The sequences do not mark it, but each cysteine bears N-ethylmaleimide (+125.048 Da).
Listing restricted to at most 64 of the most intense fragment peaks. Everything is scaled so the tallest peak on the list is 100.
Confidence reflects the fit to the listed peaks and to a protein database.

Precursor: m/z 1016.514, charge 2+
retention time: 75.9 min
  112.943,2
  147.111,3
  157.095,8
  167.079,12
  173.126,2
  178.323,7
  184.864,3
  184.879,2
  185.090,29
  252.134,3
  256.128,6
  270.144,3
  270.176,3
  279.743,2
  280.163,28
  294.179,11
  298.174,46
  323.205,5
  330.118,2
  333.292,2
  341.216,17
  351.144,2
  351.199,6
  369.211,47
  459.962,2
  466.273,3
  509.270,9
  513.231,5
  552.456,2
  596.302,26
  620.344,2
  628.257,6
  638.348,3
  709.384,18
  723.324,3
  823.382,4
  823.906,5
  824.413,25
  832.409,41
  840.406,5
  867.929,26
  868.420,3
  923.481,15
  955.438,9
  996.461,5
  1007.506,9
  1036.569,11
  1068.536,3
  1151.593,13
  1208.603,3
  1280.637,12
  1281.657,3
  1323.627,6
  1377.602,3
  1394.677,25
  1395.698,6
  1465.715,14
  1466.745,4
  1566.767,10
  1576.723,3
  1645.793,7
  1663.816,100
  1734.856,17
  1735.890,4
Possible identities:
1. PSIAPTANEDLVDISSQFK, probability 99%
Mods: none; Chemical formula: C89H142N22O32; Monoisotopic mass: 2031.0161 Da; Matched intensity: 87%; Bond coverage: 16 of 18; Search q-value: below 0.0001; Termini: one end was not made by the enzyme; Order not fixed by the main ion series: P1-S2, S16-Q17
Interpreted peaks:
| m/z | ion |
|---|---|
| 147.111 | y1 |
| 157.095 | a2 |
| 167.079 | b2-H2O |
| 185.090 | b2 |
| 252.134 | int APT-H2O |
| 270.144 | int APT |
| 270.176 | a3 |
| 280.163 | b3-H2O |
| 294.179 | y2 |
| 298.174 | b3 |
| 341.216 | a4 |
| 351.199 | b4-H2O |
| 369.211 | b4 |
| 509.270 | y4 |
| 513.231 | int PTANE |
| 596.302 | y5 |
| 620.344 | b7-H2O |
| 628.257 | int PTANED |
| 638.348 | b7 |
| 709.384 | y6 |
| 823.906 | y15-NH3^2 |
| 824.413 | y7 |
| 832.409 | y15^2 |
| 867.929 | y16^2 |
| 923.481 | y8 |
| 996.461 | b10 |
| 1007.506 | prec-H2O^2 |
| 1036.569 | y9 |
| 1151.593 | y10 |
| 1208.603 | b12 |
| 1280.637 | y11 |
| 1323.627 | b13 |
| 1394.677 | y12 |
| 1465.715 | y13 |
| 1566.767 | y14 |
| 1645.793 | y15-H2O |
| 1663.816 | y15 |
| 1734.856 | y16 |

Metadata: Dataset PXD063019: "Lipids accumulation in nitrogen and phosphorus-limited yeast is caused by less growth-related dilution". Organisms in this study: Yarrowia lipolytica and Rhodotorula toruloides. Proteins were cut into peptides with trypsin. Fragmented by HCD.